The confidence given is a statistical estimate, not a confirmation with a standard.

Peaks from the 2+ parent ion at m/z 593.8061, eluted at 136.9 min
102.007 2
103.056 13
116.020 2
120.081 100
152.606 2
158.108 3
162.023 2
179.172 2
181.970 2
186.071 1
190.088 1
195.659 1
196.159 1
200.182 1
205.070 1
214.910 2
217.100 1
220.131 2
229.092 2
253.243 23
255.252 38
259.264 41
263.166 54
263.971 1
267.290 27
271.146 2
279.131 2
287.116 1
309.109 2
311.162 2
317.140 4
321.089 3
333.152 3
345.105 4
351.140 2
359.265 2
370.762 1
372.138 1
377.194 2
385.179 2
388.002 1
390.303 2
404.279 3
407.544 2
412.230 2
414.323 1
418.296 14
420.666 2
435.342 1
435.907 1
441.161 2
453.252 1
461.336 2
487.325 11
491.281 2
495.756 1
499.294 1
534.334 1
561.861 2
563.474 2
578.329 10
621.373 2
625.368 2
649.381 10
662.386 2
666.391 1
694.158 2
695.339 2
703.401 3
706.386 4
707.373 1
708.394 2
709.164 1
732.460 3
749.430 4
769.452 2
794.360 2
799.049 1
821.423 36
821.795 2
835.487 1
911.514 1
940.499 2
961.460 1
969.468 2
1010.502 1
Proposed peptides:
1. [TMTpro]-IC[Carbamidomethyl]AGDFSL (moderate, 80%)
2. something else (very weak, 20%)
Neutral mass: 1185.598 Da
What each peak is: {"418.296": "b1 +[TMTpro]-I", "578.329": "b2 +C[Carbamidomethyl]", "706.386": "b4 +AG", "821.423": "b5 +D", "390.303": "a1", "621.373": "a3", "120.081": "immonium F"}

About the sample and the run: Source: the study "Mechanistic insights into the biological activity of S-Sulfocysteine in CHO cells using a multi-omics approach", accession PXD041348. Taxon: Cricetulus griseus. Sample details: run type: fraction series; strain: CHO-K1 GS; material: cells; extract: tryptic peptides, high pH reversed-phase fraction; fraction: fraction 2. The proteins had been digested by trypsin. The measurements were made on timsTOF Pro.